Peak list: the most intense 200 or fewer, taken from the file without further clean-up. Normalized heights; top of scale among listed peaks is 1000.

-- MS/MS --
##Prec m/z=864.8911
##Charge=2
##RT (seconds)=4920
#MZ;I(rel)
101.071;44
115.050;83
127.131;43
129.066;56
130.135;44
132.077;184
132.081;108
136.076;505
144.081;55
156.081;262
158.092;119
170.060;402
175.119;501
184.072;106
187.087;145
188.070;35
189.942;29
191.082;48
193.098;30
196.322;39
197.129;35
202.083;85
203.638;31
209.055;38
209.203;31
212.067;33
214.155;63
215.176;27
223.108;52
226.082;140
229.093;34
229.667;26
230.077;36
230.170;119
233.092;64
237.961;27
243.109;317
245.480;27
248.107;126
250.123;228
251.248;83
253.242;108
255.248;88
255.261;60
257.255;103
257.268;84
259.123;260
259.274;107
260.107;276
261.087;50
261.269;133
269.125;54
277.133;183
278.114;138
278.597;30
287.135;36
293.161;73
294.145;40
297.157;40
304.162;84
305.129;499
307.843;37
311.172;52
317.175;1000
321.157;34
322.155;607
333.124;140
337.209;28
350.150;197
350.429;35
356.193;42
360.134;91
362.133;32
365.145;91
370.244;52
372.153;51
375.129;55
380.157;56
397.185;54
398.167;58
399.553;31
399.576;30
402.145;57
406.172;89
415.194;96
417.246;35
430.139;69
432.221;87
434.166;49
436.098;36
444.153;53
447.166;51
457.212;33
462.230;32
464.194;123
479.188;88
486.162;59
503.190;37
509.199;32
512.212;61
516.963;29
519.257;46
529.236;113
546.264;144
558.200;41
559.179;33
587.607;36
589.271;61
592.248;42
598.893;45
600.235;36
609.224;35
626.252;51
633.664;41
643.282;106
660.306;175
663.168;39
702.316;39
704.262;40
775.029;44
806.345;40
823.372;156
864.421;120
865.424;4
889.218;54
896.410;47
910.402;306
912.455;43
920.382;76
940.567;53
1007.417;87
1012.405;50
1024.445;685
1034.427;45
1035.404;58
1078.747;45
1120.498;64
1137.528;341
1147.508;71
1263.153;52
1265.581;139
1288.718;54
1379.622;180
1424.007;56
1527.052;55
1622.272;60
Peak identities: [(1024.445, "y8"), (322.155, "a2"), (136.076, "imm(Y)"), (175.119, "y1"), (1137.528, "y9"), (910.402, "y7"), (350.150, "b2"), (1379.622, "y11"), (660.306, "y5"), (823.372, "y6"), (546.264, "y4"), (1265.581, "y10"), (464.194, "b3"), (158.092, "y1-NH3"), (529.236, "y4-NH3"), (643.282, "y5-NH3"), (415.194, "y3-NH3"), (365.145, "internal NSY"), (406.172, "internal YNQ"), (479.188, "internal NSYN"), (432.221, "y3"), (1007.417, "y8-NH3"), (304.162, "y2"), (1120.498, "y9-NH3"), (372.153, "internal NQE"), (447.166, "b3-NH3"), (519.257, "internal YNQI"), (130.135, "tag reporter"), (101.071, "imm(Q)"), (127.131, "tag reporter"), (592.248, "b4"), (356.193, "internal NQI"), (806.345, "y6-NH3"), (287.135, "y2-NH3")]
Possible peptides: {"WYNQINSYNNQER": "confident"}
Modified residues: none
Formula: C75H105N23O25
Error: +1.4 ppm
Bonds covered: 11 of 12
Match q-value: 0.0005
Protein match: Elongation factor 1-beta (MGAL_10B089654, A0A8B6H785)
Organism: Mytilus galloprovincialis
Measured neutral mass: 1727.768 Da

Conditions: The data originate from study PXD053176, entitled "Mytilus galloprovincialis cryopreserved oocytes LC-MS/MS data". Sample species: Mytilus galloprovincialis. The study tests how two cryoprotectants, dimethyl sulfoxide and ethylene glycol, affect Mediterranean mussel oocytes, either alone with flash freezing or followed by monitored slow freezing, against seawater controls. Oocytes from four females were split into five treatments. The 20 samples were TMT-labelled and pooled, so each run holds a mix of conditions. Conditions of this sample: material: oocytes; multiplexed conditions: seawater control, DMSO 1.5 M, ethylene glycol 1.5 M, each cryoprotectant with flash freezing or monitored slow freezing; fraction: 2. Cleaved with trypsin. The mass spectrometer was LTQ Orbitrap Elite.